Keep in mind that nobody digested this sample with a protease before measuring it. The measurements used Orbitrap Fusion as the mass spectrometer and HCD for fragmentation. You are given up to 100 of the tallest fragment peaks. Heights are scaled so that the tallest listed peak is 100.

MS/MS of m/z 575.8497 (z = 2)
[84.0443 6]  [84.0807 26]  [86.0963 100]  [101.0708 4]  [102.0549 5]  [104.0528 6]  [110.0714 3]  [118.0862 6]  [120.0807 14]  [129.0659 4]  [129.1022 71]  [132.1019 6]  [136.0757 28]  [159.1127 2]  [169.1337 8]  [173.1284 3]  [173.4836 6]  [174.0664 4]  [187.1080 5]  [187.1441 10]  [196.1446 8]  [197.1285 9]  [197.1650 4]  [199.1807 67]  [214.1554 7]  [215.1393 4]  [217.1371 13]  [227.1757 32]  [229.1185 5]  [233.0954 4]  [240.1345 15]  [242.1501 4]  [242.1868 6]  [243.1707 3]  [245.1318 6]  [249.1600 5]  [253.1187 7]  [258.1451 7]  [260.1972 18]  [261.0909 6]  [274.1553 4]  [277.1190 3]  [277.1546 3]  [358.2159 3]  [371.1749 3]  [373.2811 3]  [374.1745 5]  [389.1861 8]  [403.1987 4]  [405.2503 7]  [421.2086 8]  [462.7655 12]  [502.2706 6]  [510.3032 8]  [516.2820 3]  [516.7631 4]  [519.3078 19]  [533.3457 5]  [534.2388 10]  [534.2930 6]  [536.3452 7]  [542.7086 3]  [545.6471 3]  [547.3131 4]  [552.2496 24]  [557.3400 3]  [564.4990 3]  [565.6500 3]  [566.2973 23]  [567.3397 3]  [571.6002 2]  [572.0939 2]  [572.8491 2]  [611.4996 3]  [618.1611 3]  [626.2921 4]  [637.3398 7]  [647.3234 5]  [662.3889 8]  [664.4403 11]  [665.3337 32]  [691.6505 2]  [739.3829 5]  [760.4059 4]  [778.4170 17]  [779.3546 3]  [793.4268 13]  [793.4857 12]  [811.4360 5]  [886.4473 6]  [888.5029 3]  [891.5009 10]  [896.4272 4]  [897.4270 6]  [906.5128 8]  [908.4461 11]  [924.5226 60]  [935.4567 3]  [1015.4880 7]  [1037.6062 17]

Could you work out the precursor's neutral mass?
In daltons, 1149.685, from (m/z − 1.00728) × 2.

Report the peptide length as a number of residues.
9 amino acid residues.

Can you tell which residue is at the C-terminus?
Leucine or isoleucine, written L/I.

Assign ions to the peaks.
86.0963 is Imm-L/I | 199.1807 is a2 | 924.5226 is y7 | 227.1757 is b2 | 136.0757 is Imm-Y | 84.0807 is Imm-K-NH3 | 552.2496 is MEKY internal | 519.3078 is y8++ | 260.1972 is y2 | 778.4170 is b6 | 1037.6062 is y8 | 240.1345 is EK-H2O internal | 217.1371 is LM-CO internal | 793.4857 is y6 | 462.7655 is y7++ | 664.4403 is y5 | 891.5009 is b7 | 389.1861 is MEK internal | 421.2086 is EKY internal | 510.3032 is b8++ | 906.5128 is y7-H2O | 536.3452 is y4 | 405.2503 is KYL internal | 258.1451 is EK internal | 84.0443 is Imm-E-H2O | 261.0909 is ME internal | 245.1318 is LM internal | 534.2930 is EKYL internal | 104.0528 is Imm-M | 502.2706 is LMEK internal | 132.1019 is y1 | 242.1868 is y2-H2O | 533.3457 is KYLK internal | 249.1600 is YL-CO internal | 102.0549 is Imm-E | 374.1745 is LME internal | 233.0954 is ME-CO internal | 403.1987 is EKY-H2O internal | 760.4059 is b6-H2O | 277.1546 is YL internal | 243.1707 is y2-NH3 | 371.1749 is MEK-H2O internal | 567.3397 is prec-NH3++ | 373.2811 is y3 | 358.2159 is b3

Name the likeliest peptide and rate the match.
ILMEKYLKL
Certainty: 99%
Close rivals: none found

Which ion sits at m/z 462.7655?
It is y7++ at m/z 462.7655: the last 7 residues (MEKYLKL), charge 2+.

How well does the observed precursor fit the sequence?
The error is +1.5 ppm relative to the theoretical m/z of 575.8489.

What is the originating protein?
Integrator complex subunit 3 (INTS3, Q68E01), residues 129 to 137.

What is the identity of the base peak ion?
At m/z 86.0963: Imm-L/I, corresponding to the immonium ion of leucine or isoleucine.